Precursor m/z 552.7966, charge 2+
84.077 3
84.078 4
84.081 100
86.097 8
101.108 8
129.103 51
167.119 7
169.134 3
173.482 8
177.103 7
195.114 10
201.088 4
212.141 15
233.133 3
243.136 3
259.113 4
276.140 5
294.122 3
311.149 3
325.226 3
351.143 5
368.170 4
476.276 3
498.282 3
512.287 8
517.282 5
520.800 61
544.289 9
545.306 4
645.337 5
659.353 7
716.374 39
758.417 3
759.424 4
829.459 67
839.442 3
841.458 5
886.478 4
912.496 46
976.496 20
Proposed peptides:
* KM(+15.99)LGNGRLEA [confident, 99%]
Formula: C45H81N15O15S
Calculated mass: 1103.5757 Da
Precursor mass error: +2.6 ppm
Share of listed intensity explained: 72%
Bond coverage: 5 of 9
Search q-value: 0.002
Order not shown by the fragments: G6-A10
Marked peaks: 84.081 = immonium K-NH3, 829.459 = y8, 520.800 = prec-CH4SO^2, 912.496 = y9-CH4SO, 716.374 = y7, 976.496 = y9, 212.141 = b2-CH4SO, 544.289 = prec-NH3^2, 101.108 = a1, 86.097 = immonium L/I, 659.353 = y6, 276.140 = b2, 259.113 = b2-NH3, 545.306 = y5, 201.088 = y2-H2O, 325.226 = b3-CH4SO

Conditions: Source organism: Homo sapiens. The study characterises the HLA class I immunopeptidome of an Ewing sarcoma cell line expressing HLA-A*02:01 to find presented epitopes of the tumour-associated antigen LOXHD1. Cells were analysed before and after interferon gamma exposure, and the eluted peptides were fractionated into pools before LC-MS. Recorded for this sample: run type: fraction series; strain: SK-N-MC expressing HLA-A*02:01; material: cells; health: Ewing sarcoma; treatment: interferon gamma; dose: 100 IU/mL; time: 24 h; extract: HLA class I peptides (bb7.2 immunoprecipitation); fraction: 4. Note that the peptides were measured with no protease digestion. The instrument was Orbitrap Fusion, and the fragmentation method was HCD.